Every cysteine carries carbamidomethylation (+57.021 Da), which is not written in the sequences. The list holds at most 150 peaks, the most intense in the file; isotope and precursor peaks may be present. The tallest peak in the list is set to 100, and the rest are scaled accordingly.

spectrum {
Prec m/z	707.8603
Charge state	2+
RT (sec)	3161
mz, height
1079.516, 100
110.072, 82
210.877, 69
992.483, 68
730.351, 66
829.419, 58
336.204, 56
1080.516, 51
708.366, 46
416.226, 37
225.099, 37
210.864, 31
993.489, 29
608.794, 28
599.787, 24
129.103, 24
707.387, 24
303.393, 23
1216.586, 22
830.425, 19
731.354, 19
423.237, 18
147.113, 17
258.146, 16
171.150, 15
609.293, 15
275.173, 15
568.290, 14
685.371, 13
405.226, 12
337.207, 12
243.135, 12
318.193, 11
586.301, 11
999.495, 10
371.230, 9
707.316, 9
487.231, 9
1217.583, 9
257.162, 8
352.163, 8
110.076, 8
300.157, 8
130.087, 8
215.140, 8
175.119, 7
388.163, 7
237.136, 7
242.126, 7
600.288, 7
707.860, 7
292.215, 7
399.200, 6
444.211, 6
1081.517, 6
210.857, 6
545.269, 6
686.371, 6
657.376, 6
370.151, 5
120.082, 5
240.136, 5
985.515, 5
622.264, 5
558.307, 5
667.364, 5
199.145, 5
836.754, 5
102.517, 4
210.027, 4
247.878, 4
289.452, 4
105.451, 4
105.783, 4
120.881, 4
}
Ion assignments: 110.072 = imm H, 171.150 = a2, 175.119 = y1, 199.145 = b2, 225.099 = internal-HS, 237.136 = internal-VH, 318.193 = b3-H2O, 336.204 = b3, 337.207 = b3 13C, 370.151 = internal-HSY-H2O, 388.163 = internal-HSY, 399.200 = y4-NH3, 405.226 = b4-H2O, 416.226 = y4, 423.237 = b4, 487.231 = internal-VHSY, 545.269 = y5, 558.307 = a5, 568.290 = b5-H2O, 586.301 = b5, 599.787 = y11-H2O^2, 600.288 = y11-H2O^2 13C, 608.794 = y11^2, 609.293 = y11^2 13C, 657.376 = a6, 667.364 = b6-H2O, 685.371 = b6, 686.371 = b6 13C, 707.860 = prec^2, 730.351 = y7, 731.354 = y7 13C, 829.419 = y8, 830.425 = y8 13C, 992.483 = y9, 993.489 = y9 13C, 999.495 = b9, 1079.516 = y10, 1080.516 = y10 13C, 1081.517 = y10 13C2, 1216.586 = y11, 1217.583 = y11 13C
Rank 1: VVHSYVGQEPSGR
Posterior probability: 99%
Modified residues: none | Elemental formula: C61H95N19O20 | Precursor mass error: +4.2 ppm | Bonds covered: 8 of 12 | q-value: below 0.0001 | Neutral mass: 1413.706 Da | Residues whose order the peaks leave open: G7-Q8, P10-G12

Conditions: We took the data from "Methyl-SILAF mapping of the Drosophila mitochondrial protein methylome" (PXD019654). Material from Drosophila melanogaster was analysed. Larvae grown on holidic food with light or isotope-labelled serine; total larval proteins reduced, alkylated, trypsin-digested, desalted on C18; LC-MS/MS on Q Exactive HF. Proteins were cut into peptides with trypsin. Fragmentation technique: HCD.